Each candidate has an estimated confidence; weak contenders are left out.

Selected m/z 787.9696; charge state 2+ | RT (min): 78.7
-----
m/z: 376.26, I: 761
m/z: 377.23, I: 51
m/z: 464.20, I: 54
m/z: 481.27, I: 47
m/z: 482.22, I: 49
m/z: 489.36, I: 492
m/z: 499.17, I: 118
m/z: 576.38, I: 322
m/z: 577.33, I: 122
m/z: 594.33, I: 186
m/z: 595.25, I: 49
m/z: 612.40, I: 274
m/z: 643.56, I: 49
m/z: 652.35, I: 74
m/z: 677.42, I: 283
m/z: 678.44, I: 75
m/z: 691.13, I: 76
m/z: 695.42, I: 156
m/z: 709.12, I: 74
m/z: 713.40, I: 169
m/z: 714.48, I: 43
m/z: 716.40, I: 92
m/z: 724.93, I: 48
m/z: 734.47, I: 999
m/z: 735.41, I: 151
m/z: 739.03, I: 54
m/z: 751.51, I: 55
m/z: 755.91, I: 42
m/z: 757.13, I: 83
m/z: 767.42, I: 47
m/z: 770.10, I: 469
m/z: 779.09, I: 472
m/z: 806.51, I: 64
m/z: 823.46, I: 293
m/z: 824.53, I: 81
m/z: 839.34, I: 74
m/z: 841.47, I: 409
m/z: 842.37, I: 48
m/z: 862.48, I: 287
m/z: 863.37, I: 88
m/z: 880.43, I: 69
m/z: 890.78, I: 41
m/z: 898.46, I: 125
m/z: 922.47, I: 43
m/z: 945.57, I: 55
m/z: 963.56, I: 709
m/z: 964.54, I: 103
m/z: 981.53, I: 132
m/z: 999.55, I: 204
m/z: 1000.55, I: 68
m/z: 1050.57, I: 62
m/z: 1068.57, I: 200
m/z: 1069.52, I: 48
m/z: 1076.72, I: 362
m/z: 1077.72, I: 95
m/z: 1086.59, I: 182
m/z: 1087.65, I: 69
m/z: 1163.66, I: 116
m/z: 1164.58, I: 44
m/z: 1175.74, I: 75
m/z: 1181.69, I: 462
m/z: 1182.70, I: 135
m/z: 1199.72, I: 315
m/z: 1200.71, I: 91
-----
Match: GTIQVITQGTSLK(tmt)
Reliability: high, 99%
Calculated mass: 1573.9242 Da | Explained intensity: 86% | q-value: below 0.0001 | Species: Homo sapiens | Neutral mass: 1573.925 Da
Peaks accounted for: 376.26 -> y1 +K(tmt), 489.36 -> y2 +L, 576.38 -> y3 +S, 677.42 -> y4 +T, 734.47 -> y5 +G, 862.48 -> y6 +Q, 963.56 -> y7 +T, 1076.72 -> y8 +I, 1175.74 -> y9 +V, 652.35 -> y10^2 +Q, 709.12 -> y11^2 +I, 499.17 -> b5, 612.40 -> b6 +I, 713.40 -> b7 +T, 841.47 -> b8 +Q, 898.46 -> b9 +G, 999.55 -> b10 +T, 1086.59 -> b11 +S, 1199.72 -> b12 +L, 716.40 -> y5-18, 945.57 -> y7-18, 481.27 -> b5-18, 482.22 -> b5-17, 594.33 -> b6-18, 695.42 -> b7-18, 823.46 -> b8-18, 880.43 -> b9-18, 981.53 -> b10-18, 1068.57 -> b11-18, 1181.69 -> b12-18, 779.09 -> prec-18^2, 377.23 -> y1 M+1, 577.33 -> y3 M+1, 678.44 -> y4 M+1, 714.48 -> b7 M+1, 735.41 -> y5 M+1, 824.53 -> b8-18 M+1, 842.37 -> b8 M+1, 863.37 -> y6 M+1, 964.54 -> y7 M+1, 1000.55 -> b10 M+1, 1077.72 -> y8 M+1, 1087.65 -> b11 M+1, 1182.70 -> b12-18 M+1, 1200.71 -> b12 M+1

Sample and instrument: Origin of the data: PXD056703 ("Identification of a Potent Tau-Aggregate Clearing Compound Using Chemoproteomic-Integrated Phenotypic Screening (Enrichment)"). The specimen is from Homo sapiens. Experimental condition: strain: SH-SY5Y; material: cell lysate; extract: streptavidin enrichment of probe-labelled proteins. Digestion of the proteins employed trypsin. Recorded with CID fragmentation (instrument: Orbitrap Fusion Lumos). Fragments were measured at unit resolution, so match them within 0.5 m/z.